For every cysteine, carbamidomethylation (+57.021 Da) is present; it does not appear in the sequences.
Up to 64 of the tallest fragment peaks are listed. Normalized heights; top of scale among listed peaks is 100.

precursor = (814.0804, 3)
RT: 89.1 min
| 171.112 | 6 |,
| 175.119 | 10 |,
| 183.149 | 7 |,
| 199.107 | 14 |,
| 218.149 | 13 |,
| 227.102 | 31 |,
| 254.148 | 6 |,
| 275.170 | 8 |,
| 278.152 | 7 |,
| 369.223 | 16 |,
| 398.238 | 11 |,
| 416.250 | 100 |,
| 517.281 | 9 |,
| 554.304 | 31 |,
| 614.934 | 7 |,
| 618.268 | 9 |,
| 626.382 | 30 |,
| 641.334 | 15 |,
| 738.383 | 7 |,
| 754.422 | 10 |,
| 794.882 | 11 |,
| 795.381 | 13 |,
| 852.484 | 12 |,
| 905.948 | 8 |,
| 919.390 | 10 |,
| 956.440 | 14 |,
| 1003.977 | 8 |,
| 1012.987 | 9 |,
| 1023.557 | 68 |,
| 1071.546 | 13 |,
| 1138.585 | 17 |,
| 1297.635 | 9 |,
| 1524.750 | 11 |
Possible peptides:
  KGSSEESVDEDRGLVPEPLPTAK, probable, 90%
Mods: none; Formula: C103H170N28O40; Explained intensity: 53%; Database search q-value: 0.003; Protein's organism: Mus musculus; Observed mass: 2439.219 Da
Assignments: 171.11 -> internal-GL | 199.11 -> internal-PT | 218.15 -> y2 | 227.10 -> internal-PE | 398.24 -> y4-H2O | 416.25 -> y4 | 618.27 -> b6 | 626.38 -> y6 | 794.88 -> b15++ | 795.38 -> b15++ M+1 | 852.48 -> y8 | 919.39 -> b9 | 956.44 -> b18++ | 1003.98 -> b19-H2O++ | 1012.99 -> b19++

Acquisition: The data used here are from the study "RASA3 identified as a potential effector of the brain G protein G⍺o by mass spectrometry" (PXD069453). This sample is of Mus musculus origin. The sample: material: whole brain lysate immunoprecipitate; treatment: control IgG IP; extract: gel plug in-gel tryptic digest. Protease used: trypsin. Fragment spectra were generated by HCD and measured on Q Exactive Plus.